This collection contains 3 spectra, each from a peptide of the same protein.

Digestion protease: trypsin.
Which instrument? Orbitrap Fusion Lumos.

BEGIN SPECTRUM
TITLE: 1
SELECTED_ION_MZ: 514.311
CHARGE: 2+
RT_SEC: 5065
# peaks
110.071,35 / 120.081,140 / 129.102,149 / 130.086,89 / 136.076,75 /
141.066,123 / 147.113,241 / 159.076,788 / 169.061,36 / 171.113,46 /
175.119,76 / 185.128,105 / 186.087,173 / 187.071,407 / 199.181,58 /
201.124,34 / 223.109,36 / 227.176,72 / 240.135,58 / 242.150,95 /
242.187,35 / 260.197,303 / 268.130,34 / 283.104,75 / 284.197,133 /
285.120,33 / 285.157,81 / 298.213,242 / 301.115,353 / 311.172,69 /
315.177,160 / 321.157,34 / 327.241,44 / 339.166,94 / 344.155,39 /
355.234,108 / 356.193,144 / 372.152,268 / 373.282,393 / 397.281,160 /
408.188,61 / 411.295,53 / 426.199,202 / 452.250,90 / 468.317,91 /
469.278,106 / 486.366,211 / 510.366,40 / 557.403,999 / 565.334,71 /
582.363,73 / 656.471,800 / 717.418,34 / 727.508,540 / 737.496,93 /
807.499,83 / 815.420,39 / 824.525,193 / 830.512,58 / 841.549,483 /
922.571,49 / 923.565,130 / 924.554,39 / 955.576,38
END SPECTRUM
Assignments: {"129.10": "y1-H2O", "130.09": "y1-NH3", "147.11": "y1", "159.08": "a2", "169.06": "b2-H2O", "171.11": "int. AV", "185.13": "int. AI", "186.09": "int. AN", "187.07": "b2", "199.18": "int. IL-CO", "227.18": "int. IL", "242.15": "int. AVA", "242.19": "y2-H2O", "260.20": "y2", "283.10": "b3-H2O", "284.20": "int. VAI", "285.16": "int. NAV", "298.21": "int. AIL", "301.12": "b3", "344.16": "a4", "355.23": "int. AVAI", "356.19": "int. ANAV", "372.15": "b4", "373.28": "y3", "397.28": "int. VAIL", "411.30": "int. AILL", "486.37": "y4", "557.40": "y5", "656.47": "y6", "727.51": "y7", "824.53": "y8-NH3", "841.55": "y8"}
Putative peptide: DANAVAILLK
Assignment confidence: 99%
Not ruled out: none found

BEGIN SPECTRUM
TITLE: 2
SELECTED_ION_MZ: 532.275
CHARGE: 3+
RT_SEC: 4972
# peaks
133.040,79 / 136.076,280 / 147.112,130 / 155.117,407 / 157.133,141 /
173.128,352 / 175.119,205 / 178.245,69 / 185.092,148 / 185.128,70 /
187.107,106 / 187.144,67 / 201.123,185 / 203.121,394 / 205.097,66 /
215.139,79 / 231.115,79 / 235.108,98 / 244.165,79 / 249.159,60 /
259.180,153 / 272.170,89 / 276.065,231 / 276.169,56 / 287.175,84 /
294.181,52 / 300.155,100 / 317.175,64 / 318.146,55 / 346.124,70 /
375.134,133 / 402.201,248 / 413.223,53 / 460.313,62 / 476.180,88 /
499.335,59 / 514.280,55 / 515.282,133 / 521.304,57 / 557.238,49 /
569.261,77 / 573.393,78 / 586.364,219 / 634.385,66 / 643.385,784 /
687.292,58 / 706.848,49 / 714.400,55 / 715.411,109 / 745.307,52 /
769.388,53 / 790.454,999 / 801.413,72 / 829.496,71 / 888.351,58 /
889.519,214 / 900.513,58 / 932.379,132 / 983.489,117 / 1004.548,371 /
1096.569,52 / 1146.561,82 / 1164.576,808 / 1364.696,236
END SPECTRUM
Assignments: {"147.11": "y1", "173.13": "int. SI-CO", "187.11": "int. SV", "201.12": "int. SI", "203.12": "a2", "205.10": "int. FG", "231.12": "b2", "244.17": "y2", "276.07": "int. C(+57.02)D", "318.15": "b3", "375.13": "int. C(+57.02)DV", "413.22": "b4-H2O", "476.18": "int. SIC(+57.02)D", "499.34": "y4", "586.36": "y5", "643.39": "y6", "790.45": "y7", "889.52": "y8", "1004.55": "y9", "1146.56": "y10-H2O", "1164.58": "y10", "1364.70": "y12"}
Putative peptide: VMSIC(+57.02)DVFGSVRPK
Assignment confidence: 99%
Not ruled out: none found

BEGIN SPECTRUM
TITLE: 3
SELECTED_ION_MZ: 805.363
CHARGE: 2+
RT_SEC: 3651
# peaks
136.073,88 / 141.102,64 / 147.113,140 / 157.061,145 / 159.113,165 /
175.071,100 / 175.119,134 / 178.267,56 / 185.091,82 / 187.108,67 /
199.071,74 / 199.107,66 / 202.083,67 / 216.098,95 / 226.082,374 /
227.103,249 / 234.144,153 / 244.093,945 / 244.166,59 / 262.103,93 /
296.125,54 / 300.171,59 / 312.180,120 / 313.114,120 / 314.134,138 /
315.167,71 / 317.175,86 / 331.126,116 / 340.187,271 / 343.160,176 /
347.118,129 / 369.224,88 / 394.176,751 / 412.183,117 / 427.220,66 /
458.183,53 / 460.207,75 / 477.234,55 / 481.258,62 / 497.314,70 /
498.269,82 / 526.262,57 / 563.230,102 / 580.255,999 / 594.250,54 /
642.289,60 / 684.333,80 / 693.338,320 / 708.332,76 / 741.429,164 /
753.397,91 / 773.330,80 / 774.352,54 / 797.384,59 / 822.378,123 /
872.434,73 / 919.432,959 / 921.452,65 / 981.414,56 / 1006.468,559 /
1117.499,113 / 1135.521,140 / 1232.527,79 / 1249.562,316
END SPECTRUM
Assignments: {"147.11": "y1", "157.06": "b2-H2O", "159.11": "int. SV-CO", "175.07": "b2", "185.09": "int. SP", "187.11": "int. SV", "199.11": "int. PE-CO", "227.10": "int. PE", "234.14": "y2", "244.09": "b3-H2O", "262.10": "b3", "296.13": "int. ESP-H2O", "300.17": "int. IW", "313.11": "int. NES-H2O", "314.13": "int. ESP", "331.13": "int. NES", "340.19": "int. PEI", "343.16": "b4-H2O", "347.12": "int. WC(+57.02)", "394.18": "y3", "427.22": "int. SPEI", "458.18": "b5-NH3", "526.26": "int. PEIW", "563.23": "y4-NH3", "580.26": "y4", "693.34": "y5", "773.33": "int. PEIWC(+57.02)S", "822.38": "y6", "919.43": "y7", "1006.47": "y8", "1117.50": "y9-H2O", "1232.53": "y10-NH3", "1249.56": "y10"}
Putative peptide: SSSVNESPEIWC(+57.02)SK
Assignment confidence: 99%
Not ruled out: none found

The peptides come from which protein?
Cilia- and flagella-associated protein 69 ARM repeats domain-containing protein (g.13508, A0A1B6FEC5, Cuerna arida).

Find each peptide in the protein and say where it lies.
SSSVNESPEIWCSK (372-385), DANAVAILLK (462-471), VMSICDVFGSVRPK (662-675).

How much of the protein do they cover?
38/889 residues (4%).